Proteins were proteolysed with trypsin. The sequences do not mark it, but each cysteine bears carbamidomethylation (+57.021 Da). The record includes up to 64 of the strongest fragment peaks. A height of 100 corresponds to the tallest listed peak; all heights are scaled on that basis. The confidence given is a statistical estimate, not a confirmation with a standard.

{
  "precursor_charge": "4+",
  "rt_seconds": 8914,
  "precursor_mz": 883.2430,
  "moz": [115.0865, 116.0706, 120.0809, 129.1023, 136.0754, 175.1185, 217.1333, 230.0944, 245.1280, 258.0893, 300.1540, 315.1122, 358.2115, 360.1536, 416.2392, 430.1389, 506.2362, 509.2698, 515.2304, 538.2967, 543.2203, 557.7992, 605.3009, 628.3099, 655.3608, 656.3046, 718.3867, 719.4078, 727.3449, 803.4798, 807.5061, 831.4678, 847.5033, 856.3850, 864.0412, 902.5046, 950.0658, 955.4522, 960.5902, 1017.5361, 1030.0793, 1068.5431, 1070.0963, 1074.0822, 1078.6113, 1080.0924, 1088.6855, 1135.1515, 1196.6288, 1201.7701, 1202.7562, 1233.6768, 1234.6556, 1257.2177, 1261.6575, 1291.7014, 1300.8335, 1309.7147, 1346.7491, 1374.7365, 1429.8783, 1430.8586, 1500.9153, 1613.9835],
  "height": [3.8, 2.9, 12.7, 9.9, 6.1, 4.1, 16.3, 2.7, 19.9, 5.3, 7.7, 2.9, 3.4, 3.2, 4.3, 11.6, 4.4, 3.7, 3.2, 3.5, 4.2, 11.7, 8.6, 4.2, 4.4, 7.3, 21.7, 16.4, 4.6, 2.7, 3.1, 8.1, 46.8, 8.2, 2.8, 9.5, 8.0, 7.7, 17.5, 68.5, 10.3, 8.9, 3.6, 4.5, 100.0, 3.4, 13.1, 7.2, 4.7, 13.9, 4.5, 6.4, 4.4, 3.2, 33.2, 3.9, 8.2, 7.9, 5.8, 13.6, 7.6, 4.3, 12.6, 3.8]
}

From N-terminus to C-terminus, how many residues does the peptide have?
Residues: 31.

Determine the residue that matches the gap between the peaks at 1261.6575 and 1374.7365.
The step is 113.0790; leucine or isoleucine (L/I) has residue mass 113.0841 and matches it.

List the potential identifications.
SRFDVILADPFIPCGDLLAEVLKIPLVYSLR (confidence 0.99)

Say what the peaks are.
mz,ion
120.0809,immonium F
136.0754,immonium Y
175.1185,y1
217.1333,internal PF-CO
230.0944,internal PC-CO
245.1280,internal PF
258.0893,internal PC
300.1540,internal LAD
315.1122,internal PCG
358.2115,y3-NH3
360.1536,internal DPF
416.2392,b7++
430.1389,internal PCGD
506.2362,b4
509.2698,b9++
538.2967,y4
543.2203,internal PCGDL
557.7992,b10++
605.3009,b5
656.3046,internal PCGDLL
718.3867,b6
719.4078,y19+++
803.4798,a7
807.5061,y14++
831.4678,b7
847.5033,y7
864.0412,y15++
902.5046,b8
950.0658,y17++
960.5902,y8
1017.5361,b9
1030.0793,y18++
1070.0963,y19-NH3++
1078.6113,y19++
1088.6855,y9
1135.1515,y20++
1201.7701,y10
1257.2177,y22++
1261.6575,b11
1300.8335,y11
1346.7491,a12
1374.7365,b12
1429.8783,y12
1500.9153,y13
1613.9835,y14

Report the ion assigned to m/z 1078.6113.
The m/z 1078.6113 peak is y19++, meaning the last 19 residues (PCGDLLAEVLKIPLVYSLR), charge 2+.

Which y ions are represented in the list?
y1, y4, y7, y8, y9, y10, y11, y12, y13, y14, y15, y17, y18, y19, y20 and y22.

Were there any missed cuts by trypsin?
missed=2; after R2 and K23.